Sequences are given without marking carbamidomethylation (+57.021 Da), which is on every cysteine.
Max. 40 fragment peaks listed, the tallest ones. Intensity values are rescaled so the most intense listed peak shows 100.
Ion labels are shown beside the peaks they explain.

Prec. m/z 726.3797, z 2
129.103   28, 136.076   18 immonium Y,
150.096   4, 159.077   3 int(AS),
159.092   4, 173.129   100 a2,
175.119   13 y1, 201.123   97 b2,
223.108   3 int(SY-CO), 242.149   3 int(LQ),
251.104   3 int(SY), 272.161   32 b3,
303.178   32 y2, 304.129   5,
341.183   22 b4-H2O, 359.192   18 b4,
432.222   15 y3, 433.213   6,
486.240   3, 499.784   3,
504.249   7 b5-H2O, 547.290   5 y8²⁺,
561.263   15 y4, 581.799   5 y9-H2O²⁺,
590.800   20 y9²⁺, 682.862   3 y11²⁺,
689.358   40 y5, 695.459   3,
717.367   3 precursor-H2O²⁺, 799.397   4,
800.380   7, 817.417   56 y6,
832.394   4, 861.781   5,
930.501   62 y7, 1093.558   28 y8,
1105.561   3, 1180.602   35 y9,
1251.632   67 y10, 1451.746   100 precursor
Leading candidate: SLASYLQKEEQR
Conf.: confident, 99%
Close rivals: -
Modifications: none; Elemental formula: C62H102N18O22; Calculated mass: 1450.7416 Da; Precursor error: +2.2 ppm; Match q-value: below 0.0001; Precursor neutral mass: 1450.745 Da

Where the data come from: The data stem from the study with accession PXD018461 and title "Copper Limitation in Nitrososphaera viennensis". Species of origin: Nitrososphaera viennensis EN76. The proteins had been digested by trypsin. Acquired on Q Exactive Plus. Multiply charged fragments may be listed at their singly charged m/z, since the data were charge-deconvoluted.